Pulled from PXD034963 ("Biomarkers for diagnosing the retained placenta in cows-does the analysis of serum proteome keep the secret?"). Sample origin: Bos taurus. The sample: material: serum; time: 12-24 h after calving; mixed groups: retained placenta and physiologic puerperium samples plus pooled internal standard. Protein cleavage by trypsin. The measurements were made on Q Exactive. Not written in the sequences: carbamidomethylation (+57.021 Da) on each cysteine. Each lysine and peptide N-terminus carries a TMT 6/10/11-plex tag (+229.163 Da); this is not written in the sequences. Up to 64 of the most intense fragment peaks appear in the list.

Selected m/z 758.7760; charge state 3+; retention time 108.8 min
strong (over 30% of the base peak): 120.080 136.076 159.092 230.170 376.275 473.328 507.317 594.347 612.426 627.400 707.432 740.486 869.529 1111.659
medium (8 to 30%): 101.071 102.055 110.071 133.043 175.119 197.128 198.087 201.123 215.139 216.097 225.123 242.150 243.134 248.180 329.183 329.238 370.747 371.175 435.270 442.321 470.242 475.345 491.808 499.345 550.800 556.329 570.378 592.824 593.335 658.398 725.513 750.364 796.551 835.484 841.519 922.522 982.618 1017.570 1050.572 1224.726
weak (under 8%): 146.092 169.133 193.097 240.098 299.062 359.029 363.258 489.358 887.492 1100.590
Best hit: VLQGLEIELQSQLSMK [near certain]
Modifications: only the fixed ones
Precursor mass error: -0.4 ppm
Intensity explained: 48%
Backbone bonds with an ion: 15 of 15
Source protein: Keratin, type I cytoskeletal 16 (KRT16, P08779)
Protein positions: 339-354
Protein's organism: Homo sapiens
Stretches of unproven order: none
Ion assignments:
376.275,y1
507.317,y2
594.347,y3
707.432,y4
835.484,y5
922.522,y6
1050.572,y7
329.238,b1
442.321,b2
570.378,b3
627.400,b4
740.486,b5
869.529,b6
982.618,b7
1111.659,b8
1224.726,b9
329.183,internal LQS
101.071,imm. Q
102.055,imm. E
230.170,cleaved tag